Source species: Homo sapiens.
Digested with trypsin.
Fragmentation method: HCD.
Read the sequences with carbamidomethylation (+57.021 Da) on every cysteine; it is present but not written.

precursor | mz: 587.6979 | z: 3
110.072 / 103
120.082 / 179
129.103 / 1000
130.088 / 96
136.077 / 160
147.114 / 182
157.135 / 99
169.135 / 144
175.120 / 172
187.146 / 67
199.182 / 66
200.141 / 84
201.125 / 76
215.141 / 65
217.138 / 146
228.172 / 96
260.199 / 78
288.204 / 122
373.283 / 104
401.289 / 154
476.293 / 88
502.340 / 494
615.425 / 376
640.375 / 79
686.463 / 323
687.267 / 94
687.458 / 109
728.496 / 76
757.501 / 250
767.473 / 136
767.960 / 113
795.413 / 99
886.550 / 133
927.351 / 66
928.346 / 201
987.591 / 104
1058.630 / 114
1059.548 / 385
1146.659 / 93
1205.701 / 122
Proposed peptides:
  VKSLKFATEAAITILR 98%
PTMs: none | Theoretical neutral mass: 1760.0560 Da | Protein match: T-complex protein 1 subunit alpha (TCP1, P17987) | Taxon: Homo sapiens | Neutral mass: 1760.072 Da | Order taken from the database: V1-K2, S3-K5
Explained peaks: 175.120 is y1, 288.204 is y2, 401.289 is y3, 502.340 is y4, 615.425 is y5, 686.463 is y6, 757.501 is y7, 886.550 is y8, 987.591 is y9, 1058.630 is y10, 1205.701 is y11, 228.172 is b2, 1146.659 is b11, 187.146 is internal-IT-CO, 201.125 is internal-SL, 215.141 is internal-IT, 476.293 is internal-SLKF, 120.082 is Imm-F